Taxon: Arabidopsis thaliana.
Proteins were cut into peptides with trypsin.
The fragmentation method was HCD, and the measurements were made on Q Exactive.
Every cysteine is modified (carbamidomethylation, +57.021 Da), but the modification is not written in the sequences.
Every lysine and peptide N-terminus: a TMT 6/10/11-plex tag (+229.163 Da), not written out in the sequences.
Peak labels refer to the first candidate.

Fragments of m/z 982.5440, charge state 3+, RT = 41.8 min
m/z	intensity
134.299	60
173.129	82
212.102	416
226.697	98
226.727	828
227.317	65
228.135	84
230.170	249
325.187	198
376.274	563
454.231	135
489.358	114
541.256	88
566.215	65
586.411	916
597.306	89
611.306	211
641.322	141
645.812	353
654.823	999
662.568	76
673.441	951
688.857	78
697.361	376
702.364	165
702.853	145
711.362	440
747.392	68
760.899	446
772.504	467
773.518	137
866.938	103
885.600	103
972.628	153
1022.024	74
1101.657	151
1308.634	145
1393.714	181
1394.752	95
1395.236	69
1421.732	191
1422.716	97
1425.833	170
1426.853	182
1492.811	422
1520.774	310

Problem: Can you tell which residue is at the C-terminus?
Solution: It is lysine (K).

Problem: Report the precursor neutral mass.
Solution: Multiplying (m/z − 1.00728) by 3 gives a neutral mass of 2944.610 Da.

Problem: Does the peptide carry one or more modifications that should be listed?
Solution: None.

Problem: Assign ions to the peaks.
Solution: y_1 (376.274), y_2 (489.358), y_3 (586.411), y_4 (673.441), y_5 (772.504), y_6 (885.600), y_7 (972.628), y_8 (1101.657), y_11 (1425.833), b_6++ (454.231), b_9++ (611.306), b_10 (1308.634), b_10++ (654.823), b_11 (1421.732), b_11++ (711.362), b_12 (1520.774), b_12++ (760.899), b_4-NH3 (702.364), b_10-H2O++ (645.812), b_11-NH3++ (702.853), b_17-H2O++ (1022.024), a_11 (1393.714), internal PN (212.102), internal NI (228.135), internal PNI (325.187), internal PNIES (541.256), whole tag (230.170), y_5 isotope (773.518), b_11 isotope (1422.716), y_11 isotope (1426.853)

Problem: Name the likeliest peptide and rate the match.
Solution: FRGESTQGESIVPNIESIVSPIK (99%)

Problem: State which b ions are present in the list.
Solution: b6, b9, b10, b11 and b12.

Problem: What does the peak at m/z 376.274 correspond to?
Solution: The signal at m/z 376.274 is annotated y_1: the last residue (K), charge 1+.